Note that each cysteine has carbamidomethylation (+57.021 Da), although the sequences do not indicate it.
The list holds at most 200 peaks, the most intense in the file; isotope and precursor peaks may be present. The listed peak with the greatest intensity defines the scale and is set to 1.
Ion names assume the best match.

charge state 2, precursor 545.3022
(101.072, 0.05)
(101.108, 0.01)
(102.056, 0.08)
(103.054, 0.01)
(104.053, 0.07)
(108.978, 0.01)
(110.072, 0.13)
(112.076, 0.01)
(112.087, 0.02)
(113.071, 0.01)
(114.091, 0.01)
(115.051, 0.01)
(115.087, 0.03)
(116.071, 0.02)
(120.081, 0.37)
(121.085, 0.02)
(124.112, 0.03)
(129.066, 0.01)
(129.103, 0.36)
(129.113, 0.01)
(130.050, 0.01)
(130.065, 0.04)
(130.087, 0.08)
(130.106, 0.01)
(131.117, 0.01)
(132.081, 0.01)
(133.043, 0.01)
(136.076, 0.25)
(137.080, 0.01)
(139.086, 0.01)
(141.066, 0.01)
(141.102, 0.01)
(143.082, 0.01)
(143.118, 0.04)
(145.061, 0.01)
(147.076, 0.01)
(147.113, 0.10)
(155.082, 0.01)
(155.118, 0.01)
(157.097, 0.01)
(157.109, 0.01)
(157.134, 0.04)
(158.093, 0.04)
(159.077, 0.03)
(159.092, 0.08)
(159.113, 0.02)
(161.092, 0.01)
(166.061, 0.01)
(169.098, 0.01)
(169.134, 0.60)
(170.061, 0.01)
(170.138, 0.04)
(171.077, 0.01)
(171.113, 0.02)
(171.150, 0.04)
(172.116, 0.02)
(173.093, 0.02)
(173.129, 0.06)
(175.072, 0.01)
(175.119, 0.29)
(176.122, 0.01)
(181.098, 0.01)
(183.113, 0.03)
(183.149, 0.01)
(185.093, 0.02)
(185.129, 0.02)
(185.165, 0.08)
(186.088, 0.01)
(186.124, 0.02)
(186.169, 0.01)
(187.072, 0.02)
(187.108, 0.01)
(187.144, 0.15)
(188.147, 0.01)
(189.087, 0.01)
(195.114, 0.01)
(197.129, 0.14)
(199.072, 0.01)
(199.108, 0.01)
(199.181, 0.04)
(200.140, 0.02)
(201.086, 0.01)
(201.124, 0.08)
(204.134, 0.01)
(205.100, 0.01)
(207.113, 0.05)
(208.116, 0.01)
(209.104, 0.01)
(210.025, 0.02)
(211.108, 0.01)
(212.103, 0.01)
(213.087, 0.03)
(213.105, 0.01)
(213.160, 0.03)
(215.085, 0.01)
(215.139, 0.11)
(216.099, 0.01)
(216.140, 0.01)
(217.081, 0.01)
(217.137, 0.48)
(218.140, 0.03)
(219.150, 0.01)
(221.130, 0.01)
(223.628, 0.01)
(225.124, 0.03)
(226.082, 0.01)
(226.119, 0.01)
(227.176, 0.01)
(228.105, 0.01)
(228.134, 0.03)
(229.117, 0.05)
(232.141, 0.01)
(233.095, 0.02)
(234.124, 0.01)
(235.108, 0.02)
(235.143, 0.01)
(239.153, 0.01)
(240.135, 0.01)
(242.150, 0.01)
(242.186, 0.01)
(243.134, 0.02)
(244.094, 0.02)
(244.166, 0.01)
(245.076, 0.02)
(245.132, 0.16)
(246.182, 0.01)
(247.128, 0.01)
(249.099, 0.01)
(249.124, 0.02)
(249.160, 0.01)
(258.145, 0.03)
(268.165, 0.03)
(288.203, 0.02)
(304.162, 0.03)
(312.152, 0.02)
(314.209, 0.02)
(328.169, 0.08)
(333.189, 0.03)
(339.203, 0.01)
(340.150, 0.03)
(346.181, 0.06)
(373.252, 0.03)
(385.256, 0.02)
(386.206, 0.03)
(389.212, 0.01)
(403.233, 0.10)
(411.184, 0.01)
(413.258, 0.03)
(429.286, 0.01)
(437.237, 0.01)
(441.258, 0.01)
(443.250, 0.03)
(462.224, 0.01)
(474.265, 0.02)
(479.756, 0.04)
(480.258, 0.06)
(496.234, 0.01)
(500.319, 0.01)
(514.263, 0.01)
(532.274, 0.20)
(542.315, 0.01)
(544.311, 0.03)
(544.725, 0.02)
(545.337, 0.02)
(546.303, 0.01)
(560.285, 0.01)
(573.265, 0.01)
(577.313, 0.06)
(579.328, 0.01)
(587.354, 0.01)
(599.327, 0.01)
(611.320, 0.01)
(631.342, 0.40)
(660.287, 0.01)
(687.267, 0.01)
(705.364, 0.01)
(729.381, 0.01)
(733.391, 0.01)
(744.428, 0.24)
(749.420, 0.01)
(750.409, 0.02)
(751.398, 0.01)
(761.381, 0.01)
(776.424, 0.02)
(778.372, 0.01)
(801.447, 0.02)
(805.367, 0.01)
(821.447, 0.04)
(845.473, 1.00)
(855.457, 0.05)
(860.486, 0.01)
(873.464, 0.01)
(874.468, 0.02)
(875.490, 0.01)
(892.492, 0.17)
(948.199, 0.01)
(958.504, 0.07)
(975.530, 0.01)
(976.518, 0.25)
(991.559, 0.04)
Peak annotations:
175.12 → y1 +R
304.16 → y2 +E
403.23 → y3 +V
532.27 → y4 +E
631.34 → y5 +V
744.43 → y6 +L
845.47 → y7 +T
976.52 → y8 +M
245.13 → b2 +IM
346.18 → b3 +T
157.11 → y1-H2O
158.09 → y1-NH3
386.21 → y3-NH3
514.26 → y4-H2O
958.50 → y8-H2O
479.76 → y8-H2O^2+
328.17 → b3-H2O
441.26 → b4-H2O
217.14 → a2
185.17 → int. LV-CO
187.14 → int. TL-CO
197.13 → int. TL-H2O
201.12 → int. VE-CO
205.10 → int. MT-CO
211.11 → int. VE-H2O
213.16 → int. LV
215.09 → int. MT-H2O
215.14 → int. TL
229.12 → int. VE
233.10 → int. MT
314.21 → int. TLV
443.25 → int. TLVE
102.06 → immonium E
104.05 → immonium M
112.09 → immonium R-NH3
129.11 → immonium R
176.12 → y1 isotope
186.17 → int. LV-CO isotope
188.15 → int. TL-CO isotope
218.14 → a2 isotope
Possible identities:
  IMTLVEVER	0.99
PTMs: none; Chemical formula: C47H84N12O15S; Theoretical neutral mass: 1088.5900 Da; Matched intensity: 49%; Cleavages seen: 8 of 8; Protein match: Zinc finger, MYND-type containing 10 (Tb11.01.0320, Q384J6); Order taken from the database: none

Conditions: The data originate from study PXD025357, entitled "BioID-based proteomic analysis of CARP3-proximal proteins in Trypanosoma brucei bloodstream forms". Organism of origin: Trypanosoma brucei. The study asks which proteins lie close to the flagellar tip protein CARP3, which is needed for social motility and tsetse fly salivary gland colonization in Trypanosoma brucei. Peptides were generated by digestion with trypsin. Instrument for these spectra: Q Exactive. Peaks come from MaxQuant's processed lists, in which most multiply charged fragments are given as 1+.